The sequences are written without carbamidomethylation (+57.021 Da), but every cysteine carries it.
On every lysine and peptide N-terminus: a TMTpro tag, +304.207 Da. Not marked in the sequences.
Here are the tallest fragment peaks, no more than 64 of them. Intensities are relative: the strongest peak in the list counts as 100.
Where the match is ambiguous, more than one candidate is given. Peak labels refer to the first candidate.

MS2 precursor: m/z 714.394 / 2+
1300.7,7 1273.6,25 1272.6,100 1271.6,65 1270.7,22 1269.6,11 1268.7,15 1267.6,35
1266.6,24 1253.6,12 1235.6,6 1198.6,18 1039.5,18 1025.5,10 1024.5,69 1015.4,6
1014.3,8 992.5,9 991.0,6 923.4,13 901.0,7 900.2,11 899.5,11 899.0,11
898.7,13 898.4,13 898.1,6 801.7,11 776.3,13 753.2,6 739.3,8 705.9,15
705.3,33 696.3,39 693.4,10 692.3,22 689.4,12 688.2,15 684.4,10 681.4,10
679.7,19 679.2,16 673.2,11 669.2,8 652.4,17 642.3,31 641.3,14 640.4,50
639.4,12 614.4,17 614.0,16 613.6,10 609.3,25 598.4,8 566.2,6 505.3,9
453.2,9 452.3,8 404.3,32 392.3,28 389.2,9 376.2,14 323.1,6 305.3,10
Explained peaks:
389.2 y3
776.3 y8
923.4 y9
1024.5 y10
404.3 b1
505.3 b2
652.4 b3
739.3 b4
1039.5 b8
1253.6 b10
1235.6 b10-18
376.2 a1
705.3 prec-18(2+)
1025.5 y10 iso1
Candidate: VTFSGGGETLR (confidence 0.99)
PTMs: only the fixed ones | Cleavages seen: 6 of 10 | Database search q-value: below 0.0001 | Neutral mass: 1426.773 Da | Order not shown by the fragments: G5-E8, T9-L10

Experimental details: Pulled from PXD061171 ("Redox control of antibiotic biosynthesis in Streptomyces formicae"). Origin (species): Streptomyces formicae. Experimental condition: material: whole-cell biomass; medium: SFM agar; time: 5 days growth. The sample was digested using trypsin. Mass spectrometer Orbitrap Eclipse, fragmentation CID. Low-resolution MS/MS; allow 0.5 m/z on fragment masses.